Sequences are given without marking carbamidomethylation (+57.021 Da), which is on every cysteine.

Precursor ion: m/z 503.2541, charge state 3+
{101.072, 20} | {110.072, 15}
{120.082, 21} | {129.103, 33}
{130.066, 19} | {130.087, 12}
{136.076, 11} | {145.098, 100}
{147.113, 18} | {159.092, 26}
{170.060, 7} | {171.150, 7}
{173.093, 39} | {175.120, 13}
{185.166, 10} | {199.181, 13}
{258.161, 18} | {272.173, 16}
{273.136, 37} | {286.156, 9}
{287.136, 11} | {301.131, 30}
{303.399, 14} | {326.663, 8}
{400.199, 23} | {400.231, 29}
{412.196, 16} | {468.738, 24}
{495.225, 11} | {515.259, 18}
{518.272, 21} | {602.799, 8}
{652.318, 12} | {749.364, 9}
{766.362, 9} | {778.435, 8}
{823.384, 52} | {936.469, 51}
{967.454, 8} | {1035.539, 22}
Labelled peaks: imm. Q 101.07 | imm. H 110.07 | a2 145.10 | imm. W 159.09 | b2 173.09 | y1 175.12 | int WV-CO 258.16 | y2 272.17 | int NW-CO 273.14 | int WV 286.16 | b3 287.14 | int NW 301.13 | y5²⁺ 326.66 | int NWV 400.20 | y3 400.23 | y7²⁺ 412.20 | y8²⁺ 468.74 | y4 515.26 | y9²⁺ 518.27 | y10-NH3²⁺ 602.80 | y5 652.32 | y6 766.36 | y7 823.38 | y8 936.47 | y9 1035.54
Peptide: TANWVLGNHDQPR
Estimated confidence: 99%
Precursor mass error: +5.1 ppm
Matched intensity: 76%
Bond coverage: 11 of 12
Protein: alpha-glucosidase (Mal-A5, Q5U124)
Taxon: Drosophila melanogaster
Residues whose order the peaks leave open: T1-A2

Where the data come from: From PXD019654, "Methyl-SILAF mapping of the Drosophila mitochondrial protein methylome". Species: Drosophila melanogaster. The peptides come from proteins digested with trypsin. Note that fragmentation was by HCD.